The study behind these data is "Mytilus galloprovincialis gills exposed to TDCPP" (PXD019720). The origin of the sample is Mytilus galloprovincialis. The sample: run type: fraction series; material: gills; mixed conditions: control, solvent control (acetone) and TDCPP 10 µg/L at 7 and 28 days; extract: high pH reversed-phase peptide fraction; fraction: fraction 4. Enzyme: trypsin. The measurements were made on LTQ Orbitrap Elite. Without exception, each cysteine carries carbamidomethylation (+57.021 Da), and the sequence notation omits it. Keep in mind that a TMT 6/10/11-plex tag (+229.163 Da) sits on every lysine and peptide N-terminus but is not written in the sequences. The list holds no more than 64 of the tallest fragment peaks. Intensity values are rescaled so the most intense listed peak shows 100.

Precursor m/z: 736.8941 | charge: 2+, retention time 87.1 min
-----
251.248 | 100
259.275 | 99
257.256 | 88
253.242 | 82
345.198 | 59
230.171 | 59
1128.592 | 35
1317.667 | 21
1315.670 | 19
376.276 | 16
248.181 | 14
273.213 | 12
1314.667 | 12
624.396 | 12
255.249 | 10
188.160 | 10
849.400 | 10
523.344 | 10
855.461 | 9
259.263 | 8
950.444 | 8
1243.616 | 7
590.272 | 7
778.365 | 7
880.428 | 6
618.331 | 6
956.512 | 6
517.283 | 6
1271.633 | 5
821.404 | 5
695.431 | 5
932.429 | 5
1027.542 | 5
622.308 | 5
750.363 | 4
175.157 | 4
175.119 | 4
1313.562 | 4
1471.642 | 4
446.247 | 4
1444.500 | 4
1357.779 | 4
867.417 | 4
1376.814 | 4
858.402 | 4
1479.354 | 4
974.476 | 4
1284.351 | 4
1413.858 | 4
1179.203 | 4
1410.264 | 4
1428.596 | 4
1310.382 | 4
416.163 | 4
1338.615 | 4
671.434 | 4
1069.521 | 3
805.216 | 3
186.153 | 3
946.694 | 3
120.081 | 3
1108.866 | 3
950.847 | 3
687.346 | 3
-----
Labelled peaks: 376.276 [y1], 523.344 [y2], 624.396 [y3], 695.431 [y4], 855.461 [y5], 956.512 [y6], 1027.542 [y7], 1128.592 [y8], 345.198 [b1], 446.247 [b2], 517.283 [b3], 618.331 [b4], 778.365 [b5], 849.400 [b6], 950.444 [b7], 932.429 [b7-H2O], 750.363 [a5], 821.404 [a6], 120.081 [Imm-F], 230.171 [intact tag]
Best candidate: N[+0.9840]TATCATFK, near certain, 99%
Intensity explained: 31% | Bonds covered: 8 of 8 | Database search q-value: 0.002 | From protein: Uncharacterized protein (MGAL_10B061575, A0A8B6EA84) | Protein positions: 84-92